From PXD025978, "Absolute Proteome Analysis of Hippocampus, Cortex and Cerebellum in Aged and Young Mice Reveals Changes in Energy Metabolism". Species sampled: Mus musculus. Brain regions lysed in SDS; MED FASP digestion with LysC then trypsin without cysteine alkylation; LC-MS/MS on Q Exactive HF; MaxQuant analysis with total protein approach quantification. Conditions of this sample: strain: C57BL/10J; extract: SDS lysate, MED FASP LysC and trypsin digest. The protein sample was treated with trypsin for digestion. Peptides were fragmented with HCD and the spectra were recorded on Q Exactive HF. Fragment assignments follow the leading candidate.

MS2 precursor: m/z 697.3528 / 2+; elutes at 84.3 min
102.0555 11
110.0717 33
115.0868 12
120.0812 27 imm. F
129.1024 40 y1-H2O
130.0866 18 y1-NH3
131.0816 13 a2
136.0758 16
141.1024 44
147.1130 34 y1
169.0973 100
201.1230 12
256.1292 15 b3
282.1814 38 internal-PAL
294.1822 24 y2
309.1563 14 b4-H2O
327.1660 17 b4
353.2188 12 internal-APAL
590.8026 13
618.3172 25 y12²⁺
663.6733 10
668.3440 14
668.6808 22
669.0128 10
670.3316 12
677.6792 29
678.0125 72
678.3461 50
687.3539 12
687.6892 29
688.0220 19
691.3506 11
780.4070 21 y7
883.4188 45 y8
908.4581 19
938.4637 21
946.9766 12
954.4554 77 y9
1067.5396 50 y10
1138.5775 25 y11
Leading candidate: SAPALACGNAMIFK, near certain
Modifications: none
Molecular formula: C61H100N16O17S2
Monoisotopic mass: 1392.6894 Da
Bonds covered: 8 of 13
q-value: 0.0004
Source protein: 4-trimethylaminobutyraldehyde dehydrogenase (Aldh9a1, Q9JLJ2)
Protein positions: 167-180
Taxon: Mus musculus
Precursor neutral mass: 1392.691 Da